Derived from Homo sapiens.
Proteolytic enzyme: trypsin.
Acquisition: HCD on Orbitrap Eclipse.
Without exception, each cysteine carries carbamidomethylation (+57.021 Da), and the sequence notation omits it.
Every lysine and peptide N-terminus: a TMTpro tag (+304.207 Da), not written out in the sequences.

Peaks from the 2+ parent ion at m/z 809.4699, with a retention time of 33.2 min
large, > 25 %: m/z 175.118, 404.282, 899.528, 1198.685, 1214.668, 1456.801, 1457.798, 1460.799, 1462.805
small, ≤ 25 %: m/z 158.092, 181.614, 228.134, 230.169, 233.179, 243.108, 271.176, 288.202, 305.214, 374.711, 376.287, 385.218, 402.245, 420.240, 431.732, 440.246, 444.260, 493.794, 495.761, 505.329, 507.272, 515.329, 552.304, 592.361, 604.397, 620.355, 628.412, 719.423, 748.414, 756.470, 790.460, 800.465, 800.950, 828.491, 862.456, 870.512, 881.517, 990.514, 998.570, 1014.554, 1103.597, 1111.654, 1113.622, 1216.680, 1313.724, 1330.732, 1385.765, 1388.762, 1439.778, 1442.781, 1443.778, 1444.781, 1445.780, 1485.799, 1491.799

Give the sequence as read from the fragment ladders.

The 2+ precursor at m/z 809.4699 corresponds to a neutral mass of 1616.925 Da.

y ladder (C-terminus first), start = water + proton (19.018):
y1 175.118: +156.100 = R
y2 288.202: +113.084 = L/I
y3 402.245: +114.043 = N
y4 515.329: +113.084 = L/I
y5 628.412: +113.083 = L/I
y6 756.470: +128.058 = Q
y7 870.512: +114.042 = N
y8 998.570: +128.058 = Q
y9 1111.654: +113.084 = L/I
y10 1198.685: +87.031 = S
Step from the final y ion to the whole peptide (MH+): 419.25 = D with the terminal +304.21

Reading the b ions from the N-terminus, with a proton (1.007) as the start:
b1 420.240: +419.233 = D with the terminal +304.21
b2 507.272: +87.032 = S
b3 620.355: +113.083 = L/I
b4 748.414: +128.059 = Q
b5 862.456: +114.042 = N
b6 990.514: +128.058 = Q
b7 1103.597: +113.083 = L/I
b8 1216.680: +113.083 = L/I
b9 1330.732: +114.052 = N
From the last b ion to the whole peptide (MH+ - H2O): 269.19 = possibly L/I + R (order not shown)

The assignment is DSLQNQLINIR, and calculation gives its mass as 1616.917 Da. The masses do not tell L from I, so that choice is not read from the ladders.

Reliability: 0.90
Identified fragments:
1198.685  y10+
175.118  y1+
420.240  b1+
748.414  b4+
305.214  cleaved tag
990.514  b6+
620.355  b3+
800.950  p-NH3++
1103.597  b7+
507.272  b2+
998.570  y8+
402.245  y3+
862.456  b5+
800.465  p-H2O++
870.512  y7+
385.218  y3-NH3+
1111.654  y9+
271.176  y2-NH3+
288.202  y2+
628.412  y5+
1216.680  b8+
1330.732  b9+
158.092  y1-NH3+
756.470  y6+
515.329  y4+
592.361  a3+